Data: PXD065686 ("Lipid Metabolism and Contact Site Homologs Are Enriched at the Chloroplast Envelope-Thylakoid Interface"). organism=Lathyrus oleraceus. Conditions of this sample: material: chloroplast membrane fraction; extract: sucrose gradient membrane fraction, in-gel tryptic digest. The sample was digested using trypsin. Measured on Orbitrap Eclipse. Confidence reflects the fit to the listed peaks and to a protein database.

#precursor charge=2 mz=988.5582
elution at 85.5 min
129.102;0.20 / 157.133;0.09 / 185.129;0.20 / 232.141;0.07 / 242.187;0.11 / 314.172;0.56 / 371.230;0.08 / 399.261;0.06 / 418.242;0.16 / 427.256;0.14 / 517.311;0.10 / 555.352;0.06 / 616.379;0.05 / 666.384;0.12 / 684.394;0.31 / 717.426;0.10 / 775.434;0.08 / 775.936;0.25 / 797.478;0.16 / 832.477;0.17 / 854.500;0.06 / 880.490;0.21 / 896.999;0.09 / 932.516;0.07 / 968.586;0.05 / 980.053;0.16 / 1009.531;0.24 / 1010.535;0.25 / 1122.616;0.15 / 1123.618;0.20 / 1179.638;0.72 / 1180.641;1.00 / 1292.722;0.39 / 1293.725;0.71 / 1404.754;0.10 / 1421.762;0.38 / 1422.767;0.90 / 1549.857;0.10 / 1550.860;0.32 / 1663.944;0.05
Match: IAELKELGLEYTVVSVGR [99%]
Mods: none
Chemical formula: C89H150N22O28
Calculated mass: 1975.0990 Da
Error: +1.4 ppm
Intensity explained: 68%
Cleavages seen: 14 of 17
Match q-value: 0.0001
Order taken from the database: I1-A2, S15-V16, G17-R18
Peak identities: a2 at 157.133 | b2 at 185.129 | y2 at 232.141 | internal LK at 242.187 | b3 at 314.172 | internal ELK at 371.230 | a4 at 399.261 | y4 at 418.242 | b4 at 427.256 | y5 at 517.311 | b5 at 555.352 | y6 at 616.379 | b6-H2O at 666.384 | b6 at 684.394 | y7 at 717.426 | y14^2 at 775.434 | b7 at 797.478 | b8 at 854.500 | y8 at 880.490 | p-NH3^2 at 980.053 | y9 at 1009.531 | y9+i at 1010.535 | y10 at 1122.616 | y10+i at 1123.618 | y11 at 1179.638 | y11+i at 1180.641 | y12 at 1292.722 | y13 at 1421.762 | y14 at 1549.857